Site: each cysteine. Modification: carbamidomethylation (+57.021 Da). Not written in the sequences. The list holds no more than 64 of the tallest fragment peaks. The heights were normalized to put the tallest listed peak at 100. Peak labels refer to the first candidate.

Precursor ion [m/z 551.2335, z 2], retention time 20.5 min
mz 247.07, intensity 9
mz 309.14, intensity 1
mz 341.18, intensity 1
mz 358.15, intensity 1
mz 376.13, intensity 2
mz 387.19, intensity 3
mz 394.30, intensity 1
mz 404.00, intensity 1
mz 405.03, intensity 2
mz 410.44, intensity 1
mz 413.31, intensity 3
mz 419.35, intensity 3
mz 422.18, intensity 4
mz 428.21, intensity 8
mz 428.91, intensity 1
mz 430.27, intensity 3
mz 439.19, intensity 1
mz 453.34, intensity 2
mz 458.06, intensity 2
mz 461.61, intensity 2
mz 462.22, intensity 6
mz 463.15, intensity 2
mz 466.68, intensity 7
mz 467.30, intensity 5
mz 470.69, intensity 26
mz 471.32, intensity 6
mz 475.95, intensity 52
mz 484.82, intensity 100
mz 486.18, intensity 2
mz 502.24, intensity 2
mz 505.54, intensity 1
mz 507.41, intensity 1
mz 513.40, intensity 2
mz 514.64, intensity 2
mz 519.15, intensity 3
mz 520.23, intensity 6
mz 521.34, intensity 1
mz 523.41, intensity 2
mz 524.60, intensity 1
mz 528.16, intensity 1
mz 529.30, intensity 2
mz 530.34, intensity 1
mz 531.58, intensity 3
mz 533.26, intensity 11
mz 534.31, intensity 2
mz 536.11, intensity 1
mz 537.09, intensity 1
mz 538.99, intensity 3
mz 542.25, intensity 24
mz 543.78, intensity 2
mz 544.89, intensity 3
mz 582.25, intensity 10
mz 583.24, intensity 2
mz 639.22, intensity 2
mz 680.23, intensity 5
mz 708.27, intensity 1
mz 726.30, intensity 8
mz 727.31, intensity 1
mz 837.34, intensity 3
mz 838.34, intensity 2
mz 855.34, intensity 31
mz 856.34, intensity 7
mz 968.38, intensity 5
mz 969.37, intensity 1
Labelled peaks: 247.07: y2, 376.13: y3, 422.18: b4, 484.82: b9++, 520.23: y5, 521.34: y5 13C, 542.25: prec-H2O++, 582.25: b5, 583.24: b5 13C, 639.22: b6, 680.23: y6, 726.30: b7, 727.31: b7 13C, 837.34: b8-H2O, 855.34: b8, 856.34: b8 13C, 968.38: b9, 969.37: b9 13C
Suggested sequence: GNHLCGSELD, probability 0.99
Modifications: only the fixed ones; Monoisotopic mass: 1100.4557 Da; Matched intensity: 54%; Bonds covered: 6 of 9; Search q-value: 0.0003; Cleavage: one end was not made by the enzyme; Order not fixed by the main ion series: G1-L4

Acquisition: The sample: run type: standard; material: synthetic tryptic peptide pool. Data were collected with CID fragmentation on Orbitrap Fusion ETD. Fragment tolerance: 0.5 m/z. Source: synthetic peptides.